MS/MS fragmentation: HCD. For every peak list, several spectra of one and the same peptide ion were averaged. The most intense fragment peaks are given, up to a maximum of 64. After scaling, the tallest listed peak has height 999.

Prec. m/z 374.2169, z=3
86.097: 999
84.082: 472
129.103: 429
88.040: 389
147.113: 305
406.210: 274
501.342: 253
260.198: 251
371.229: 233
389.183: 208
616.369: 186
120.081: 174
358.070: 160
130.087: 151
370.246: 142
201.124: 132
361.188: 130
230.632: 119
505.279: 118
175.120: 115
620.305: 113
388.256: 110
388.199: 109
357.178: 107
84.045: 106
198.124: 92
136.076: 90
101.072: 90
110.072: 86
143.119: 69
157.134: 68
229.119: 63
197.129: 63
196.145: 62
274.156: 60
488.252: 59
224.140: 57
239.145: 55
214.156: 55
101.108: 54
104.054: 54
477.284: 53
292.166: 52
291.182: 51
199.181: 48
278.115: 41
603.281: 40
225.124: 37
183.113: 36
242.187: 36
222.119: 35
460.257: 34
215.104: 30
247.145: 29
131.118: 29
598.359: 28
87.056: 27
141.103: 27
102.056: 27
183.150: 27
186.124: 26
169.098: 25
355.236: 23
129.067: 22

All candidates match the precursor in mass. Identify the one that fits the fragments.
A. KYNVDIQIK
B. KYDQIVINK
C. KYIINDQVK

Answer: A, KYNVDIQIK. Matched b and y ions: 9 for A, 2 for B and 2 for C.

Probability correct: 99%
Labelled peaks: 147.113 = y1 | 260.198 = y2 | 388.256 = y3 | 501.342 = y4 | 616.369 = y5 | 292.166 = b2 | 406.210 = b3 | 505.279 = b4 | 620.305 = b5 | 129.103 = y1-H2O | 130.087 = y1-NH3 | 242.187 = y2-H2O | 370.246 = y3-H2O | 371.229 = y3-NH3 | 598.359 = y5-H2O | 274.156 = b2-H2O | 388.199 = b3-H2O | 389.183 = b3-NH3 | 488.252 = b4-NH3 | 603.281 = b5-NH3 | 101.108 = a1 | 477.284 = a4 | 201.124 = DI-CO internal | 215.104 = VD internal | 229.119 = DI internal | 278.115 = YN internal | 355.236 = IQI internal | 357.178 = DIQ internal | 84.045 = Q-NH3 immonium | 84.082 = K-NH3 immonium | 86.097 = L/I immonium | 87.056 = N immonium | 88.040 = D immonium | 101.072 = Q immonium | 136.076 = Y immonium